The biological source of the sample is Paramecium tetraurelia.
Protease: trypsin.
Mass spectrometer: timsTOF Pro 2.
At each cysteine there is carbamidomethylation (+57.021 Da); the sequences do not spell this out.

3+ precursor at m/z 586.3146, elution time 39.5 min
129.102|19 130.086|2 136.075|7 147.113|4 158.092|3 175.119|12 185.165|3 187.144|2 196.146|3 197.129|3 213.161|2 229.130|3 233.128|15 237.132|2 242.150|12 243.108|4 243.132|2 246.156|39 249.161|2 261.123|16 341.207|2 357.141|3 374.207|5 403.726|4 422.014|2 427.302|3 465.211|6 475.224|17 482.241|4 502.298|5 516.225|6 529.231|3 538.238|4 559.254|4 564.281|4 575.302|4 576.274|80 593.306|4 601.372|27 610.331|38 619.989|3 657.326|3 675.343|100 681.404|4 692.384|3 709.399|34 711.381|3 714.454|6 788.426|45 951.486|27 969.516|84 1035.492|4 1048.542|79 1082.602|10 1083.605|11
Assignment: KVGPNNVPYIVTNDAR, probability 99%
PTMs: none
Molecular formula: C77H125N23O24
Calculated mass: 1755.9268 Da
Explained intensity: 81%
Bonds covered: 9 of 15
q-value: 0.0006
Matched peaks: 175.119: y1 +R; 246.156: y2 +A; 475.224: y4 +ND; 576.274: y5 +T; 675.343: y6 +V; 788.426: y7 +I; 951.486: y8 +Y; 1048.542: y9 +P; 610.331: b6; 709.399: b7 +V; 403.726: b8++ +P; 969.516: b9 +Y; 1082.602: b10 +I; 158.092: y1-NH3; 229.130: y2-NH3; 657.326: y6-H2O; 593.306: b6-NH3; 681.404: a7; 185.165: internal-IV-CO; 197.129: internal-VP; 213.161: internal-IV; 233.128: internal-PY-CO; 261.123: internal-PY; 374.207: internal-PYI; 136.075: immonium Y; 1083.605: b10 M+1